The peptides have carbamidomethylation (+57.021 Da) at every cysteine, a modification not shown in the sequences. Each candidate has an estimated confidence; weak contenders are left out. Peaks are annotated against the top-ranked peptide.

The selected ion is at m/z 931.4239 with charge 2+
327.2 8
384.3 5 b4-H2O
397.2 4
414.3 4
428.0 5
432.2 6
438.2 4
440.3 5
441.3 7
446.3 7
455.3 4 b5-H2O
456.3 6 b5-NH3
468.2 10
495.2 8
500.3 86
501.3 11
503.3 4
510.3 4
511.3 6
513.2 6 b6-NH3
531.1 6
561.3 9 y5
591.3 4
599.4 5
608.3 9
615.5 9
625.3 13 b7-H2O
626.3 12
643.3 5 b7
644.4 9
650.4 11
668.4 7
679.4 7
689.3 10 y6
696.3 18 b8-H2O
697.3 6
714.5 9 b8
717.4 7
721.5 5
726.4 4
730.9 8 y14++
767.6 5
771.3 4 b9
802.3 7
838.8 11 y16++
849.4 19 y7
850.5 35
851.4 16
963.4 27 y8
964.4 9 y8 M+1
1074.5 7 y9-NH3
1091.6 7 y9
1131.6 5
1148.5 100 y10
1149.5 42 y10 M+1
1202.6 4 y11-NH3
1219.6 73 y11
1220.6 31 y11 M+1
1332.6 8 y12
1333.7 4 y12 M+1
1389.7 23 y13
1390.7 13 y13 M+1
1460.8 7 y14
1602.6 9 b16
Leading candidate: GQSEAGLAGQNCQGEDLK (very high, 99%)
Formula: C73H120N24O31S | Mass error: +3.2 ppm | Backbone bonds with an ion: 12 of 17 | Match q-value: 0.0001 | Taxon: Bdellovibrio bacteriovorus

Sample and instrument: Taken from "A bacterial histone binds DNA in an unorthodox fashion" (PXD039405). Digested with trypsin. Fragmentation was carried out by CID. Fragment tolerance: 0.5 m/z.